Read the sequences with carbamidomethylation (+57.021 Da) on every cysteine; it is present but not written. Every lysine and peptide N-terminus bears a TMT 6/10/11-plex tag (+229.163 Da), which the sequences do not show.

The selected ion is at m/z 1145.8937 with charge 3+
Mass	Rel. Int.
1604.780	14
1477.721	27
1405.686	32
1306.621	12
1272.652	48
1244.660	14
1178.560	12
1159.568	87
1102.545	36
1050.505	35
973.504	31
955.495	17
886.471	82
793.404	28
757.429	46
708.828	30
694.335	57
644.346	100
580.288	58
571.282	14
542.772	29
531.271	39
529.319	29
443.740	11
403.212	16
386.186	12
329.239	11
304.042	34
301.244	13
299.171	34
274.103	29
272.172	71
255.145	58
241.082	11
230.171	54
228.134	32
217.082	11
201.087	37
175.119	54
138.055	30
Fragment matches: y1 (175.119), AE internal (201.087), ES internal (217.082), VQ internal (228.134), tag ion (230.171), y2-NH3 (255.145), y2 (272.172), SEG internal (274.103), VQA internal (299.171), a1 (301.244), b1 (329.239), y3-NH3 (386.186), y3 (403.212), b3 (529.319), y5 (531.271), b4 (644.346), y6 (694.335), b5 (757.429), y7 (793.404), b6 (886.471), b7-H2O (955.495), b7 (973.504), y9 (1050.505), b8 (1102.545), b9 (1159.568), y10 (1178.560), a10 (1244.660), b10 (1272.652), y11 (1306.621), y12 (1405.686), y14 (1604.780)
Hits:
1) VAEDLESEGLMAEEVQAVQQQEVYGAMPR	confident, 99%
PTMs: only the fixed ones
Formula: C143[13C]4H236N37[15N]O52S2
Monoisotopic mass: 3434.6537 Da
Intensity explained: 83%

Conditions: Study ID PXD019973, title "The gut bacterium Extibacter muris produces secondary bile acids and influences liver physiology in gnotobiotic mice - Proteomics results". Material from Mus musculus was analysed. Conditions of this sample: material: liver. Protein cleavage by trypsin. Mass spectrometer used: Q Exactive HF.